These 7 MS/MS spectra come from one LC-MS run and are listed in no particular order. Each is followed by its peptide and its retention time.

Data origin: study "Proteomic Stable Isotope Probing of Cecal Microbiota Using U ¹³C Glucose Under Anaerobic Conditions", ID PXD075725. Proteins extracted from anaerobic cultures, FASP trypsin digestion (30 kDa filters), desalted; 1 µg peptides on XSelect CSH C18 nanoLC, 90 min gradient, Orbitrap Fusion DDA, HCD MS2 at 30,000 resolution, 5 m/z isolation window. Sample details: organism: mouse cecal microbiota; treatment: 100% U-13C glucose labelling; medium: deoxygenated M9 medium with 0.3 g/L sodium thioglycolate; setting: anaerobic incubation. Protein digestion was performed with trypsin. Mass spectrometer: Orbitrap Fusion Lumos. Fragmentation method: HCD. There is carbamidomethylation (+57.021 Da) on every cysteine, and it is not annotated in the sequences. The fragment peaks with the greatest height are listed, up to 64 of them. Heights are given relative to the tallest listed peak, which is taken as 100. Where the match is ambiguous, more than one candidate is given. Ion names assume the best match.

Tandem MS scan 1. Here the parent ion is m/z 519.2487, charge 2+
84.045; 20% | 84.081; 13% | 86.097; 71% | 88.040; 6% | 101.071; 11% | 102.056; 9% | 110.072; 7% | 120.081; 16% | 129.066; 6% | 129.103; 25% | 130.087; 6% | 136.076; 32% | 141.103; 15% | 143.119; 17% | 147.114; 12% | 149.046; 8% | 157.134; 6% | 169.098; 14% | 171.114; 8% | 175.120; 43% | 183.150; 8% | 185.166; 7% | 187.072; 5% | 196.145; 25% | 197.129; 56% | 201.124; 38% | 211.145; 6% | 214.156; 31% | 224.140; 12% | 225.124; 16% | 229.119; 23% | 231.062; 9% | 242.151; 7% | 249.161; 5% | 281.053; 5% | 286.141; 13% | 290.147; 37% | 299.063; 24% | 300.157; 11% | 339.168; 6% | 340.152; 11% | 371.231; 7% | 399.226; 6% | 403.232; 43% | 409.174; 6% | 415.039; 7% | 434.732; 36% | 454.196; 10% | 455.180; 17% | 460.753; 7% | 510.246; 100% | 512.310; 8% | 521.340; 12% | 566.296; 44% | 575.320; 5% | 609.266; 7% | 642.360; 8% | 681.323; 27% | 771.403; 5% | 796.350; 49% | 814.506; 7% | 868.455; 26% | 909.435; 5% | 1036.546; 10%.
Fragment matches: imm Q-NH3 84.045; imm L/I 86.097; imm D 88.040; a1 101.071; imm Y 136.076; y1 175.120; internal LD-CO 201.124; a2 214.156; b2-H2O 224.140; b2-NH3 225.124; internal LD 229.119; internal DD 231.062; b2 242.151; y2 290.147; b3-H2O 339.168; b3-NH3 340.152; y3 403.232; b4-H2O 454.196; b4-NH3 455.180; prec-H2O++ 510.246; y4 566.296; y5 681.323; y6 796.350; y7 909.435
Call: QLDDYIDR [secure]
Eluted at 26.8 min

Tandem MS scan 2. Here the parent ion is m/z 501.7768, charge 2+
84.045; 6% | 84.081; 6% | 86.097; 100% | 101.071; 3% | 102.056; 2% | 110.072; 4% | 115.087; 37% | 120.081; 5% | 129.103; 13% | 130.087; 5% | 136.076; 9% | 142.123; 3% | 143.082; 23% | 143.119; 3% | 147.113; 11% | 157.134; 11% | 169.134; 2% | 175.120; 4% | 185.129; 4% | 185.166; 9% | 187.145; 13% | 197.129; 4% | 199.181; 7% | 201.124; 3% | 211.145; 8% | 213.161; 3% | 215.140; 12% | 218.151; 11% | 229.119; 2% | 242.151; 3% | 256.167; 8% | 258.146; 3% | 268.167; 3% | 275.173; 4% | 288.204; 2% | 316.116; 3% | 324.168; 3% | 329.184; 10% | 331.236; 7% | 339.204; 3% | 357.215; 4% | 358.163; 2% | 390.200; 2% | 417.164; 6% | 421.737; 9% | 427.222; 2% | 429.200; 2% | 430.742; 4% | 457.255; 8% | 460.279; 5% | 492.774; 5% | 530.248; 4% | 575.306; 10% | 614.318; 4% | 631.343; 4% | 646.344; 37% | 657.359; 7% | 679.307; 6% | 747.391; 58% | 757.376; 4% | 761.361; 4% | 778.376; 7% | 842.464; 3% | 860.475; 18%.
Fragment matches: imm E-H2O 84.045; imm K-NH3 84.081; imm L/I 86.097; imm E 102.056; a2 115.087; y1-H2O 129.103; y1-NH3 130.087; b2 143.082; y1 147.113; internal AL-CO 157.134; internal AL 185.129; internal LT-CO 187.145; internal LT-H2O 197.129; y2-NH3 201.124; internal LT 215.140; y2 218.151; b3 256.167; internal ADE 316.116; y3 331.236; b4-H2O 339.204; b4 357.215; internal DEI 358.163; internal TADE 417.164; y8-H2O++ 421.737; internal ADEI 429.200; y8++ 430.742; y9-H2O++ 457.255; y4 460.279; prec-H2O++ 492.774; y5 575.306; y6 646.344; y7 747.391; y8-H2O 842.464; y8 860.475
Call: AALTADEIAK [secure]
Eluted at 18.2 min

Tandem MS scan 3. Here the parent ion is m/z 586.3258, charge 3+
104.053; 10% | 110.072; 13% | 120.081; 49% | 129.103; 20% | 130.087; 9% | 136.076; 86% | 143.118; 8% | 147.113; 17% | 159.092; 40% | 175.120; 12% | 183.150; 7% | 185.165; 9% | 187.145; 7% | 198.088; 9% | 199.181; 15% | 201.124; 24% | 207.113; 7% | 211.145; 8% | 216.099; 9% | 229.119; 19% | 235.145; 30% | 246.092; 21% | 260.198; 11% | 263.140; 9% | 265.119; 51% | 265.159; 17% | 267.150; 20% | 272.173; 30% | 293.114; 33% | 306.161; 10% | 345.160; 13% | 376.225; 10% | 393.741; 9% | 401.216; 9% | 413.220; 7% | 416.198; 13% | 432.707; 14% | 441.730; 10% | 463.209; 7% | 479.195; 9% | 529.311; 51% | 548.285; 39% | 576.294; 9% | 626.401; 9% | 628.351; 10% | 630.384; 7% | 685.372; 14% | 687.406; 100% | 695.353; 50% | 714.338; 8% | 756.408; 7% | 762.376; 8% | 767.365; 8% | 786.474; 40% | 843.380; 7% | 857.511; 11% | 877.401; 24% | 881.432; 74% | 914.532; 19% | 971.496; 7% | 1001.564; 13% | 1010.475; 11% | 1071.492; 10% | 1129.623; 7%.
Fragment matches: imm M 104.053; y1-H2O 129.103; y1-NH3 130.087; y1 147.113; y3++ 187.145; internal GAS-H2O 198.088; internal GAS 216.099; b2 246.092; y2 260.198; b3 345.160; y7++ 393.741; b4 416.198; b6 628.351; y5 630.384; b7 685.372; y6 687.406; b8 756.408; y7 786.474; y8 857.511; y9 914.532; b11 971.496; y10 1001.564; y12 1129.623
Call: MNVAIVGASGAVGQELLK [secure]
Likely also present: YEWFFEPR (2+, m/z 587.27): y1 175.120; y2 272.173; b2 293.114; y3 401.216; b3 479.195; y4 548.285; y5 695.353; y6 881.432; y7 1010.475
Eluted at 64.5 min

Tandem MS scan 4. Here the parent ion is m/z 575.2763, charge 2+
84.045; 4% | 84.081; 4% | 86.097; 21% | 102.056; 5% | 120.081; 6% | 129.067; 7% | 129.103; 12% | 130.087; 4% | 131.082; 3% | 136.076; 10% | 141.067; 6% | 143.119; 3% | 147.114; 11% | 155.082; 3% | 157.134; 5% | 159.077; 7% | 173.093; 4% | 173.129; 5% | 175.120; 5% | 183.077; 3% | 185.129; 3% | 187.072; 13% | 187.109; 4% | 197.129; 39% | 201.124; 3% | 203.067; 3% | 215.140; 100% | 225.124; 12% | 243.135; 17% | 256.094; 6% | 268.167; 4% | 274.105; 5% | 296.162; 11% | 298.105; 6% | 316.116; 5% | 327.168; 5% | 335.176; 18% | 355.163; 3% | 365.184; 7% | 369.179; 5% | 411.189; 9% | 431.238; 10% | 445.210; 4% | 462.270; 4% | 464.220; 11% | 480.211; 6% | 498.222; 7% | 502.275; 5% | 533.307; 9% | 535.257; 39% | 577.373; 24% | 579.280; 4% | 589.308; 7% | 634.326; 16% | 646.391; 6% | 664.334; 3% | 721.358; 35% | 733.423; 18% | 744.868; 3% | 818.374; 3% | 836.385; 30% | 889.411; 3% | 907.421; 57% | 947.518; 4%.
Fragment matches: imm E-H2O 84.045; imm K-NH3 84.081; imm L/I 86.097; a1 102.056; y1-H2O 129.103; y1-NH3 130.087; y1 147.114; internal IA-CO 157.134; internal AD-CO 159.077; internal IA 185.129; internal AD 187.072; internal SV 187.109; internal DS 203.067; a2 215.140; b2-H2O 225.124; b2 243.135; internal ADS-H2O 256.094; internal ADS 274.105; b3-H2O 296.162; y3 335.176; b4-H2O 411.189; y9-H2O++ 445.210; y4 464.220; b5-H2O 498.222; y5 535.257; y6 634.326; y7 721.358; y8-H2O 818.374; y8 836.385; y9-H2O 889.411; y9 907.421
Call: EIADSVAEGMK [secure]
Eluted at 23.9 min

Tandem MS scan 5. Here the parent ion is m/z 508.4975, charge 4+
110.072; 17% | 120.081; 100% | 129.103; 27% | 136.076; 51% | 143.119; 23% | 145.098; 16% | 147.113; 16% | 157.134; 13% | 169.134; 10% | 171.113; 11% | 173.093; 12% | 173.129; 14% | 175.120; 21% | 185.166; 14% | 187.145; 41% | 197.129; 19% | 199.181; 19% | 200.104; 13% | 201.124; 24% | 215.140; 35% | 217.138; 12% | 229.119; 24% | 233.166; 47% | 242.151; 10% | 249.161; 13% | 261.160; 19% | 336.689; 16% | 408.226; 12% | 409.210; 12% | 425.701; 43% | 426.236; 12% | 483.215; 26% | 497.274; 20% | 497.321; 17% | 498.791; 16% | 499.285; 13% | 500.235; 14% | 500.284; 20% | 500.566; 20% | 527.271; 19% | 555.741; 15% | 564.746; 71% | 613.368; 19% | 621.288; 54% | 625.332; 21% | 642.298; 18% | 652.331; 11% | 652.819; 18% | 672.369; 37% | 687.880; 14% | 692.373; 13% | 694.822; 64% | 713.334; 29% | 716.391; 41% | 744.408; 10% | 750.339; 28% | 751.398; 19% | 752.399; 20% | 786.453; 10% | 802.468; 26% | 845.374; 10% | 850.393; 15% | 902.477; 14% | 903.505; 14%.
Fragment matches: imm H 110.072; imm F 120.081; imm Y 136.076; internal TA-CO 145.098; internal TA 173.093; y1 175.120; internal TL-CO 187.145; internal TL-H2O 197.129; internal AQ 200.104; internal TL 215.140; internal FL-CO 233.166; internal FL 261.160; y7++ 425.701; b4-H2O 426.236; y8++ 483.215; b5-H2O 497.274; y4 527.271; y9-H2O++ 555.741; y9++ 564.746; y10++ 621.288; b6-H2O 625.332; y5 642.298; y11++ 694.822; y6 713.334; y12-NH3++ 750.339; y7 850.393; b8 903.505
Call: QTLTAQFLYDHADNHTR [secure]
Eluted at 34.0 min

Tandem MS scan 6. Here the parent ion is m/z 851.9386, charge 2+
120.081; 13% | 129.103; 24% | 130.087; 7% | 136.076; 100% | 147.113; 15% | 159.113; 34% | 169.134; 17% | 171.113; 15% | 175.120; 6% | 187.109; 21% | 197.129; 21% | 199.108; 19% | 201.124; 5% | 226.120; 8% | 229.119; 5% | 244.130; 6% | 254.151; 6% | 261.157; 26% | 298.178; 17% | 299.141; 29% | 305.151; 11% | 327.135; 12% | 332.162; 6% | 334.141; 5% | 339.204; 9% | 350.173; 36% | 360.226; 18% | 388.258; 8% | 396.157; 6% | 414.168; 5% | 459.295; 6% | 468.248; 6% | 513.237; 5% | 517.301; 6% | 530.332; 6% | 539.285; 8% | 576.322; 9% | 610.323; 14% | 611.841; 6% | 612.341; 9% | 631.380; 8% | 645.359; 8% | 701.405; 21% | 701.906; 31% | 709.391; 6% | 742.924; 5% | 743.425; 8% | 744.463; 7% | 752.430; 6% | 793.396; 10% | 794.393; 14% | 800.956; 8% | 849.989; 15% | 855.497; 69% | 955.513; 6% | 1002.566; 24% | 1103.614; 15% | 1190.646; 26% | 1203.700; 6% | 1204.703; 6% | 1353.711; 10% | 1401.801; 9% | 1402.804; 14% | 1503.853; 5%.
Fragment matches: imm F 120.081; y1-H2O 129.103; y1-NH3 130.087; imm Y 136.076; y1 147.113; a2 159.113; internal AV 171.113; b2 187.109; internal YY-CO 299.141; internal YY 327.135; b3-H2O 332.162; internal PIQ 339.204; b3 350.173; y4 388.258; internal YYS-H2O 396.157; internal YYS 414.168; internal PIQE 468.248; b4 513.237; y5 517.301; internal PIQEA 539.285; internal PIQEAA 610.323; y6 645.359; y8 855.497; y9 1002.566; y10 1103.614; y11 1190.646; y12 1353.711
Call: SVYYSTFPIQEAAVK [secure]
Eluted at 53.0 min

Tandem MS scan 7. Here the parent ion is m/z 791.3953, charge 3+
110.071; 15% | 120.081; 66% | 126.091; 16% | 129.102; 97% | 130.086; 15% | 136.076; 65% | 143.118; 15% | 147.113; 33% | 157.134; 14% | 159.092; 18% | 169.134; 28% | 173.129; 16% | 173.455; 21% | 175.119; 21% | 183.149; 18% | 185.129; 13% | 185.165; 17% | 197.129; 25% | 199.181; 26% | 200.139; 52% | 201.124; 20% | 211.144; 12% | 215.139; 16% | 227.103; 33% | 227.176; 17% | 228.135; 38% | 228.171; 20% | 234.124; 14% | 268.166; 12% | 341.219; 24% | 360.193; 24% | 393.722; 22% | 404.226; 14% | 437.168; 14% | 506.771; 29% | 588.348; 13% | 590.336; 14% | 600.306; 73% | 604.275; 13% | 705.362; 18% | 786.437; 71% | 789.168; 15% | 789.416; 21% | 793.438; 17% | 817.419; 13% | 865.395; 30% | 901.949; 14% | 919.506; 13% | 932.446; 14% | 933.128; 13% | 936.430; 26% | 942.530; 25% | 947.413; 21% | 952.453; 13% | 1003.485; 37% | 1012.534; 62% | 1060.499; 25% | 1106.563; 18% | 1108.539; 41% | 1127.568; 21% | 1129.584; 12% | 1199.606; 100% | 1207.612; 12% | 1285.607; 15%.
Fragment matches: imm F 120.081; y1 175.119; internal AGV 228.135; a2 234.124; internal PVA 268.166; y4 404.226; y6 588.348; y12++ 600.306; b6 604.275; y8 817.419; y9 932.446; b9 947.413; y10 1003.485; b10 1060.499; y12 1199.606
Call: NFDAGVVDEIIPVADNDAIAASR [secure]
Eluted at 75.4 min